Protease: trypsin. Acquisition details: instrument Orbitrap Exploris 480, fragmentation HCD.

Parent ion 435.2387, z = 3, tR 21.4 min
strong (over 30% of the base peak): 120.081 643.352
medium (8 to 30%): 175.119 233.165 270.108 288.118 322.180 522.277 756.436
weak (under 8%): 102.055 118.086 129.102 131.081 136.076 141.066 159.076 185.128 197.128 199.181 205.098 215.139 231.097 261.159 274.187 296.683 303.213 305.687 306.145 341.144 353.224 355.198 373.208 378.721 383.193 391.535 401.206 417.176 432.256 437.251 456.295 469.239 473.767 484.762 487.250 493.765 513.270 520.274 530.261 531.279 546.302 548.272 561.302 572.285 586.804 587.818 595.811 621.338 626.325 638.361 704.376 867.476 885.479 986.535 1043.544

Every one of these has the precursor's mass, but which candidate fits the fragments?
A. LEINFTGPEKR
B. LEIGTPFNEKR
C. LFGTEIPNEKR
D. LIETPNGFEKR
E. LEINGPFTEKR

C. Matched b and y ion counts: 4 for A, 5 for B, 16 for C, 4 for D and 4 for E.

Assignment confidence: very strong
What each peak is: 102.055 (imm. E) | 120.081 (imm. F) | 131.081 (int(GT-CO)) | 141.066 (int(GT-H2O)) | 159.076 (int(GT)) | 175.119 (y1) | 205.098 (int(FG)) | 231.097 (int(TE)) | 233.165 (a2) | 261.159 (b2) | 270.108 (int(GTE-H2O)) | 288.118 (int(GTE)) | 303.213 (y2) | 306.145 (int(FGT)) | 322.180 (y5(2+)) | 341.144 (int(PNE)) | 378.721 (y6(2+)) | 401.206 (int(GTEI)) | 432.256 (y3) | 469.239 (int(PNEK)) | 484.762 (y8-H2O(2+)) | 493.765 (y8(2+)) | 513.270 (y9-H2O(2+)) | 520.274 (a5) | 522.277 (y9(2+)) | 530.261 (b5-H2O) | 546.302 (y4) | 548.272 (b5) | 586.804 (y10-H2O(2+)) | 595.811 (y10(2+)) | 626.325 (y5-NH3) | 643.352 (y5) | 756.436 (y6) | 867.476 (y7-H2O) | 885.479 (y7) | 986.535 (y8) | 1043.544 (y9)